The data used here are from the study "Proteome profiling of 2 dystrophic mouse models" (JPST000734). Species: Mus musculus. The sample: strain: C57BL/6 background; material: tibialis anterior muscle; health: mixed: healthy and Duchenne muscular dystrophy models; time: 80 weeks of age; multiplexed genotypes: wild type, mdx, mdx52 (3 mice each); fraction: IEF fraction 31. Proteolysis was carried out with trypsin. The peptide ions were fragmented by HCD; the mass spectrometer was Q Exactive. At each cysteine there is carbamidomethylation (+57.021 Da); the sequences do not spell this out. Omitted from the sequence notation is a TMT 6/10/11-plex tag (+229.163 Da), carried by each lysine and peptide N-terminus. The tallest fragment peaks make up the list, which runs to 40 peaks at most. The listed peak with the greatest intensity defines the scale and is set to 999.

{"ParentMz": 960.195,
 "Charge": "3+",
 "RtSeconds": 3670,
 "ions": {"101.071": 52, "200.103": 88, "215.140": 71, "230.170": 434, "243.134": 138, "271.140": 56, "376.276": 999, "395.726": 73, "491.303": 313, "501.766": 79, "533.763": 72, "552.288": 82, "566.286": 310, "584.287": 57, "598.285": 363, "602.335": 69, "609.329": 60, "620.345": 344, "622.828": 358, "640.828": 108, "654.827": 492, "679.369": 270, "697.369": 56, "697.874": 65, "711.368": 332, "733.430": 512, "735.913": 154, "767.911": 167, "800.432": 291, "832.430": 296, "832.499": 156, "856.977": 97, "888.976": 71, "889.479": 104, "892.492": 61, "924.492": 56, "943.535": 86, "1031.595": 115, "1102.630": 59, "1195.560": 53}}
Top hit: RQFEM(+15.99)EELILELAAQVLEDK
Match confidence: 99%
Calculated mass: 2877.5563 Da | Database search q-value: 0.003 | From protein: Calsequestrin-1 (Casq1, O09165) | Species: Mus musculus | Termini: one end was not made by the enzyme
Labelled peaks:
y1	376.276
y4	733.430
b8^2+	654.827
intact tag	230.170
b7^2+	598.285
y3	620.345
b9^2+	711.368
y2	491.303
b11^2+	832.430
b10^2+	767.911
y5	832.499
int(EL)	243.134
y7	1031.595
b12^2+ isotope	889.479
int(AQ)	200.103
y6-NH3	943.535
b4^2+	395.726
b6^2+	533.763
int(EL-CO)	215.140
b12^2+	888.976
y3-H2O	602.335
y8	1102.630
int(AAQ)	271.140
b13^2+	924.492
b7	1195.560
immonium Q	101.071